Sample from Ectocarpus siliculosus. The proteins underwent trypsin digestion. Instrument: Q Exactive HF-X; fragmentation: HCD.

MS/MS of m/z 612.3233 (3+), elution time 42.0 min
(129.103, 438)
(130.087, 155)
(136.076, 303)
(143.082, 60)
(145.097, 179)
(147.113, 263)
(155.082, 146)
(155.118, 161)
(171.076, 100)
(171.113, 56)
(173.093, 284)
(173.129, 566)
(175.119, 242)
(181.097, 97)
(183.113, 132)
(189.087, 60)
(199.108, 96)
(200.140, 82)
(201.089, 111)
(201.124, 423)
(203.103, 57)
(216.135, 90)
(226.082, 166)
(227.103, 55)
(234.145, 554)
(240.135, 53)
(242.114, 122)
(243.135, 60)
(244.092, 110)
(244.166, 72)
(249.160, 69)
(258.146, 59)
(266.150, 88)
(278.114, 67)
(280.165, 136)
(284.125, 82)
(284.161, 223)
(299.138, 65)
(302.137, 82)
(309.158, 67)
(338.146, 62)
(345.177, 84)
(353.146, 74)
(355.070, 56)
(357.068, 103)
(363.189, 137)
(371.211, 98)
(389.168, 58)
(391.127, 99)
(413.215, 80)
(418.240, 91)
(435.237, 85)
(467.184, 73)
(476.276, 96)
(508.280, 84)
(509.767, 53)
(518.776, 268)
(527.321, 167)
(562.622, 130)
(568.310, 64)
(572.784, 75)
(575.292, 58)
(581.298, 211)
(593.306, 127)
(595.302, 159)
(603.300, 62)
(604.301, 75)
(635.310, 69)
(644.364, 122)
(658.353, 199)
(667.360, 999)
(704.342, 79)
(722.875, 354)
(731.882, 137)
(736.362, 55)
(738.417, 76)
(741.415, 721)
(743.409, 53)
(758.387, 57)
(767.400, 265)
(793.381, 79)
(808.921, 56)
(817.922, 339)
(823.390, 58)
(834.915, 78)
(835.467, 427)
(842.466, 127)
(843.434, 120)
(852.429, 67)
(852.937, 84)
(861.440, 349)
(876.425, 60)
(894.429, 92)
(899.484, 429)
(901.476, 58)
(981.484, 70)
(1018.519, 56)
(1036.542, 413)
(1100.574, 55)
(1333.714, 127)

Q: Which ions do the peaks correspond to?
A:
- 129.103: y1-H2O
- 130.087: y1-NH3
- 147.113: y1
- 171.076: internal ST-H2O
- 171.113: internal PT-CO
- 173.093: y3-H2O 2+
- 173.129: a2
- 181.097: internal PT-H2O
- 183.113: b2-H2O
- 189.087: internal ST
- 199.108: internal PT
- 201.089: internal AE
- 201.124: b2
- 216.135: y2-H2O
- 227.103: internal EP
- 234.145: y2
- 243.135: internal LE
- 266.150: internal PPA
- 284.125: internal TAE-H2O
- 284.161: b3-H2O
- 302.137: internal TAE
- 345.177: y3-H2O
- 363.189: y3
- 371.211: y7 2+
- 389.168: internal STAE
- 435.237: internal PTVH
- 476.276: y4
- 508.280: internal PPALE
- 509.767: y10-H2O 2+
- 518.776: y10 2+
- 568.310: y11 2+
- 581.298: b6-H2O
- 593.306: internal PTVHGT
- 644.364: y6
- 658.353: y13-H2O 2+
- 667.360: y13 2+
- 722.875: y14-H2O 2+
- 731.882: y14 2+
- 741.415: y7
- 767.400: y15 2+
- 808.921: y16-H2O 2+
- 817.922: y16 2+
- 842.466: y8
- 852.429: y17-H2O 2+
- 852.937: y17-H2O 2+ isotope
- 861.440: y17 2+
- 899.484: y9
- 1036.542: y10
- 1333.714: y13

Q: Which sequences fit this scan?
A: LSTAEPTVHGTPPALESK (near certain)

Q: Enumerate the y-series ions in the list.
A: y1, y2, y3, y4, y6, y7, y8, y9, y10, y11, y13, y14, y15, y16 and y17.

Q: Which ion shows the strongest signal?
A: m/z 667.360 is labelled y13 2+, which refers to the last 13 residues (PTVHGTPPALESK), charge 2+.